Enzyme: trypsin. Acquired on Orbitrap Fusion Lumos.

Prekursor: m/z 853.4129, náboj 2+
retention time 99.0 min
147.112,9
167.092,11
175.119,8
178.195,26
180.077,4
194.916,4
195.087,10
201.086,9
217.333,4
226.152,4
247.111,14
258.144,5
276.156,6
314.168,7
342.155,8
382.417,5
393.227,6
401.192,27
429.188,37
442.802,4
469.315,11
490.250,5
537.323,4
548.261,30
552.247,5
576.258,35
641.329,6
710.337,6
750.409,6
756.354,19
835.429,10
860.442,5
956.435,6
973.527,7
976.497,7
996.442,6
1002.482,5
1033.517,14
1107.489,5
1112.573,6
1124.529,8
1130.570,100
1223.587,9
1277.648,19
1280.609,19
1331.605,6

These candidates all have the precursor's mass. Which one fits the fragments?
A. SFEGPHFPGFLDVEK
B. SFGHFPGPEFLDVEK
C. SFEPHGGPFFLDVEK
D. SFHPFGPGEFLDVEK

B fits best. Matches among the b and y ions: 7 for A, 13 for B, 7 for C and 8 for D.

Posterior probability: 0.99
Labelled peaks: 147.11: y1, 276.16: y2, 490.25: y4, 750.41: y6, 976.50: y8, 1033.52: y9, 1130.57: y10, 1277.65: y11, 429.19: b4, 576.26: b5, 956.44: b9, 552.25: b10²⁺, 1331.61: b12, 258.14: y2-H2O, 1112.57: y10-H2O, 401.19: a4, 548.26: a5, 167.09: int. GH-CO, 195.09: int. GH, 342.16: int. FGH, 641.33: int. PGPEFL